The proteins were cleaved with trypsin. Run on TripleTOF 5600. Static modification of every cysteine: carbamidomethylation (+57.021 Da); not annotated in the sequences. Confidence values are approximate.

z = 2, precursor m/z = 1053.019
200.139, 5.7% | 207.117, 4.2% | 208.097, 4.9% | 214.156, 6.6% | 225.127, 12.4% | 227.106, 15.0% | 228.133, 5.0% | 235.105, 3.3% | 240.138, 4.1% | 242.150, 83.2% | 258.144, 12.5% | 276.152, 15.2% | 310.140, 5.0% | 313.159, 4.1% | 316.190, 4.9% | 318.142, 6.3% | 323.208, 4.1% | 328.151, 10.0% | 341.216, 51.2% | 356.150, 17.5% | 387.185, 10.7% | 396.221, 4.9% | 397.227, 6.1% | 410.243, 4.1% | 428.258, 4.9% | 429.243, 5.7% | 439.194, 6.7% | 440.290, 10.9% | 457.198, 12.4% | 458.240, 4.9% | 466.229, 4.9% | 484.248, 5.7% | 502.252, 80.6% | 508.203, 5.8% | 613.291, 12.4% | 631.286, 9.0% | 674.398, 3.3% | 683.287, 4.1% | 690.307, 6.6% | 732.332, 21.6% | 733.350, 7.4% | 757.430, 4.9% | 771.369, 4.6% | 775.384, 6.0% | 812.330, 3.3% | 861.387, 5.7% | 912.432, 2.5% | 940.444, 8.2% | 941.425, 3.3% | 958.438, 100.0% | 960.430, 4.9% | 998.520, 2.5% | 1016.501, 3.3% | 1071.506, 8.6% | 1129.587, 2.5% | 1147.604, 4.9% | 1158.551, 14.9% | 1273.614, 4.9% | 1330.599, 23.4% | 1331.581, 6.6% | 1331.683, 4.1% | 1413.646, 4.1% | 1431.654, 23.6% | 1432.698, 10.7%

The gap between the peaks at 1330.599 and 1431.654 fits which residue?
Gap 101.055: threonine (T), residue mass 101.048.

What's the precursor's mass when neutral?
2104.023 Da, from (m/z − 1.00728) × 2.

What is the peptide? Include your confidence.
1. LQVVSFTGDSLPETEPEEK (99%)

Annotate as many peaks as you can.
mz,ion
200.139,int. QV-28
214.156,a2
225.127,b2-17
228.133,int. QV
242.150,b2
258.144,y2-18
276.152,y2
310.140,int. PET-18
323.208,b3-18
328.151,int. PET
341.216,b3
387.185,y3-18
440.290,b4
484.248,y4-18
502.252,y4
613.291,y5-18
631.286,y5
674.398,b6
683.287,int. PETEPE
732.332,y6
757.430,b7-18
861.387,y7
940.444,y8-18
941.425,y8-17
958.438,y8
1016.501,b10-18
1071.506,y9
1129.587,b11-18
1147.604,b11
1158.551,y10
1330.599,y12
1413.646,y13-18
1431.654,y13

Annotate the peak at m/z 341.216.
That peak, m/z 341.216, is b3: the first 3 residues (LQV), charge 1+.

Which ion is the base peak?
m/z 958.438 is assigned as y8, that is, the last 8 residues (PETEPEEK), charge 1+.

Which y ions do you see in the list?
y2, y4, y5, y6, y7, y8, y9, y10, y12 and y13.